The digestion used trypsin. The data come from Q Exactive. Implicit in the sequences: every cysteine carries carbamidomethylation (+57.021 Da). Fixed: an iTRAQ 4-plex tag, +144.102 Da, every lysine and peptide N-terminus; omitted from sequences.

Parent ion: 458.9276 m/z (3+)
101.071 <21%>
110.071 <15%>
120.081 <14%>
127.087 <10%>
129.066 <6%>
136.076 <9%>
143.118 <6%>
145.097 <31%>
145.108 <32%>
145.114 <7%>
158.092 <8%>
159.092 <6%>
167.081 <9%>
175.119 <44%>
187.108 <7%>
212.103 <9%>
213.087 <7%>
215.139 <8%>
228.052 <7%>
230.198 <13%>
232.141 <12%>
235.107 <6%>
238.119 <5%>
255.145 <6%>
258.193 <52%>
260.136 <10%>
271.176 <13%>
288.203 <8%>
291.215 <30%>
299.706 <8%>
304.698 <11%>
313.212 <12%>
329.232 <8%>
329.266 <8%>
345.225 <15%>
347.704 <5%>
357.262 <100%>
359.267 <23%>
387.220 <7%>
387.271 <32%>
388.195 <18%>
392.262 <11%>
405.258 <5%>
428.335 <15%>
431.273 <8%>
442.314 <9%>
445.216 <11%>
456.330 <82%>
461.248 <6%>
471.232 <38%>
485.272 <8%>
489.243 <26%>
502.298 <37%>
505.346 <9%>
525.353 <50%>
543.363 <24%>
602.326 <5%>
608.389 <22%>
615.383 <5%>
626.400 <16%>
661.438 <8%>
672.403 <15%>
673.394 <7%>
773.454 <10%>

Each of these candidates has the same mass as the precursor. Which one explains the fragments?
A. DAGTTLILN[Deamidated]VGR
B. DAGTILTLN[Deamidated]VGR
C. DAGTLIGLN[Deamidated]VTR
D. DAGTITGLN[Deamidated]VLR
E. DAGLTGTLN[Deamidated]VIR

(D)

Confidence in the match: high
Peak labels: cleaved tag 145.108, y1-17 158.092, y1 175.119, a1 232.141, b1 260.136, y2-17 271.176, y2 288.203, y3 387.271, b3 388.195, a4 461.248, b4-18 471.232, y4-17 485.272, b4 489.243, y4 502.298, b5 602.326, y5 615.383, y6 672.403, y7 773.454